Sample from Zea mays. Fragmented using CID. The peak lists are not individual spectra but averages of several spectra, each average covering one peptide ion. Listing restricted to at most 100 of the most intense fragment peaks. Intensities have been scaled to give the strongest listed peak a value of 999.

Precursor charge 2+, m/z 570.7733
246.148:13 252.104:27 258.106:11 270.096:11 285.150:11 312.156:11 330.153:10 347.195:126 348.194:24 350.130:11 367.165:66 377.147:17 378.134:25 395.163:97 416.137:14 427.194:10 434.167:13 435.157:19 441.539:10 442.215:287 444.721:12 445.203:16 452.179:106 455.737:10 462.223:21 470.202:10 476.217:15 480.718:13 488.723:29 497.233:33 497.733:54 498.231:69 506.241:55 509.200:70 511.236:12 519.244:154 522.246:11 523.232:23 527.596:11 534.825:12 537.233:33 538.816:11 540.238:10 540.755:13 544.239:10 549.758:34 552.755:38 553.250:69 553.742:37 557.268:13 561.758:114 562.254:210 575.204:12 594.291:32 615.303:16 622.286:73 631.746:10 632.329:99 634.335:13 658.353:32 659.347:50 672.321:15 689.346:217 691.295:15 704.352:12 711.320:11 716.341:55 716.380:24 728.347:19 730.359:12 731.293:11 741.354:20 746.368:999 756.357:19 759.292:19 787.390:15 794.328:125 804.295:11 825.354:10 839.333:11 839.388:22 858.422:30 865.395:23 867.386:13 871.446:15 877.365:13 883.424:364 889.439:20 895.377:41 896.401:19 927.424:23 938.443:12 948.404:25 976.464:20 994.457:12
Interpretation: [Acetyl]-SQHGGLGDTAR
Confidence: 0.99
Monoisotopic mass: 1139.5319 Da; Matched intensity: 76%; Order not fixed by the main ion series: A10-R11
Annotated peaks: y2 at 246.15, int(HGG) at 252.10, b2 at 258.11, int(GGLG) at 285.15, y3 at 347.20, y3 iso1 at 348.19, a3 at 367.17, b3-H2O at 377.15, b3-NH3 at 378.13, b3 at 395.16, b4-H2O at 434.17, b4-NH3 at 435.16, y9^2+ at 442.22, y4-NH3 at 445.20, b4 at 452.18, y4 at 462.22, y10-H2O^2+ at 497.23, y10-NH3^2+ at 497.73, y10^2+ at 506.24, b5 at 509.20, y5 at 519.24, p-H2O^2+ at 561.76, p-NH3^2+ at 562.25, a6 at 594.29, y6-NH3 at 615.30, b6 at 622.29, y6 at 632.33, y7-NH3 at 672.32, y7 at 689.35, y8-H2O at 728.35, y8 at 746.37, b8 at 794.33, a9 at 867.39, b9-H2O at 877.37, y9 at 883.42, b9 at 895.38, b10-H2O at 948.40, y10-NH3 at 994.46